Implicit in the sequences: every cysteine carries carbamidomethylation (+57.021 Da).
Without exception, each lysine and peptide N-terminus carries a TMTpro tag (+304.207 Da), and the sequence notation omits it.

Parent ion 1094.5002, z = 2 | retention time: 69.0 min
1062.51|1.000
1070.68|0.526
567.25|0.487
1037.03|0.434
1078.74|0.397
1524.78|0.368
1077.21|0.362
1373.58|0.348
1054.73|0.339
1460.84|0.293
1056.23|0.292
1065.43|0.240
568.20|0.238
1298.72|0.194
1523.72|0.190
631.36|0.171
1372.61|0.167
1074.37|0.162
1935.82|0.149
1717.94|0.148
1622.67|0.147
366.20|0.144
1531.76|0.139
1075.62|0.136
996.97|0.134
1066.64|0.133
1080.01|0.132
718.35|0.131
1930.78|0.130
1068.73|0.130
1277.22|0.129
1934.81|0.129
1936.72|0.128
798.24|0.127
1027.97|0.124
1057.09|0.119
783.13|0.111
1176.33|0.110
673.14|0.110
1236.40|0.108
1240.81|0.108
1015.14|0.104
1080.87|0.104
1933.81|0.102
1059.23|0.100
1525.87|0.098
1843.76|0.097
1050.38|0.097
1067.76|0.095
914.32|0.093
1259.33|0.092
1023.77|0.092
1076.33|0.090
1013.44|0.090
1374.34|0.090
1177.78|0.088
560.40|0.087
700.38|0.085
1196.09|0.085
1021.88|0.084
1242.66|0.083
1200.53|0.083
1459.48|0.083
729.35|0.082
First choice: S(ph)WASPVYTETDGTFSR (confidence 90%)
Fragment matches:
560.40	b2-98
567.25	y5
568.20	y5 isotope
631.36	b3-98
718.35	b4-98
729.35	b3
783.13	y7
798.24	b4-18
914.32	b6-98
1013.44	y9
1176.33	y10
1372.61	y12
1459.48	y13
1523.72	b11-98

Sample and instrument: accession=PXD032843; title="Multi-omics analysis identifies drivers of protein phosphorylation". Taxon: Mus musculus. Sample conditions: strain: Collaborative Cross strains (mixed in multiplex); material: kidney; treatment: fasted 6 hours; extract: Fe-NTA phosphopeptide enrichment; multiplexed samples: male and female mice of 58 Collaborative Cross strains plus pooled reference. Digestion of the proteins employed trypsin. Fragmentation | CID. Fragment m/z values are accurate only to about 0.5.